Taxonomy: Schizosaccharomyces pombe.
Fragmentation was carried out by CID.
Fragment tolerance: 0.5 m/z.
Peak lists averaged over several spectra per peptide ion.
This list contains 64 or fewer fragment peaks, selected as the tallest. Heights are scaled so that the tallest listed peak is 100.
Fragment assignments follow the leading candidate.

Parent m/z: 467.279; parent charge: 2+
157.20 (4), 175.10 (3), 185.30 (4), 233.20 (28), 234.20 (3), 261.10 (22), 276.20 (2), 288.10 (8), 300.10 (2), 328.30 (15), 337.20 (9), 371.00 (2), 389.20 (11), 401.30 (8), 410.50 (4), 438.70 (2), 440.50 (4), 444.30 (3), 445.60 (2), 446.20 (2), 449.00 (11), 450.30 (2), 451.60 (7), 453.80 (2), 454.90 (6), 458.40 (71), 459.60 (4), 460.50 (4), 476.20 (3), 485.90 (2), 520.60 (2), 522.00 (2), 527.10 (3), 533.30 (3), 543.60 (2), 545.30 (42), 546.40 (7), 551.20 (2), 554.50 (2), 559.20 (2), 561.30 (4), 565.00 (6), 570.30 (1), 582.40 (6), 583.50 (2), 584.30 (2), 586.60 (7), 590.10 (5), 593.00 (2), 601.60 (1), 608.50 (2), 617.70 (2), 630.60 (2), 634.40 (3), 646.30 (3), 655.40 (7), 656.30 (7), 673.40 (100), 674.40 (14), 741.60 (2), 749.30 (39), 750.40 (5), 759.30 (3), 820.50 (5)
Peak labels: y1 175.10, y2 288.10, y3 401.30, y5 545.30, y6 673.40, y6 2+ 337.20, y7 820.50, b2 261.10, b3 389.20, b4 476.20, b5 533.30, b6 646.30, y1-H2O 157.20, y6-H2O 655.40, y6-H2O 2+ 328.30, a2 233.20, y5 isotope 546.40, y6 isotope 674.40
Interpretation: LFQSGILR, probability 0.99
Modified residues: none | Calculated mass: 932.5444 Da | Bonds covered: 7 of 7 | Protein: Inositol-pentakisphosphate 2-kinase (ipk1, Q9USK0) | Order taken from the database: none